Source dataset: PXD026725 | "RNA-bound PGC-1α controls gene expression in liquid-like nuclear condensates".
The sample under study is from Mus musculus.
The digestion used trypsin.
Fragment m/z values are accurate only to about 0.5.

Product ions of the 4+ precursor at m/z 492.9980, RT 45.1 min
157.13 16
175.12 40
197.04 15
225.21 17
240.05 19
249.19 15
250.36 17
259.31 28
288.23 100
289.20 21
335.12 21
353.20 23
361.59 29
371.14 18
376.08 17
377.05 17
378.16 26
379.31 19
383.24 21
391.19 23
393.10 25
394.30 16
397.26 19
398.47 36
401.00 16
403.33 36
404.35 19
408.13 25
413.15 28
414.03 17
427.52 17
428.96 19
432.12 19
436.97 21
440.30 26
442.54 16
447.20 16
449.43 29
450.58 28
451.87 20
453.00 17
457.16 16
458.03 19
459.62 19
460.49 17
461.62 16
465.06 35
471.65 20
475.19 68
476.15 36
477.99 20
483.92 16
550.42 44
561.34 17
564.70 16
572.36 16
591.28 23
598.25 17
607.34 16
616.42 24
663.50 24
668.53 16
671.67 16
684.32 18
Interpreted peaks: y2 = 288.23 | y3 = 403.33 | y4 = 550.42 | y5 = 663.50 | b2-H2O or y1-H2O = 157.13 | b2 or y1 = 175.12
Possible sequences:
  SSKELEDM[Oxidation]NQKLFDLR | 0.99
Mods: oxidation on M8
Theoretical neutral mass: 1967.9622 Da
Bond coverage: 4 of 15
From protein: Troponin I, fast skeletal muscle (Tnni2, P13412)
Observed mass: 1967.963 Da
Order taken from the database: S1-K11, L15-R16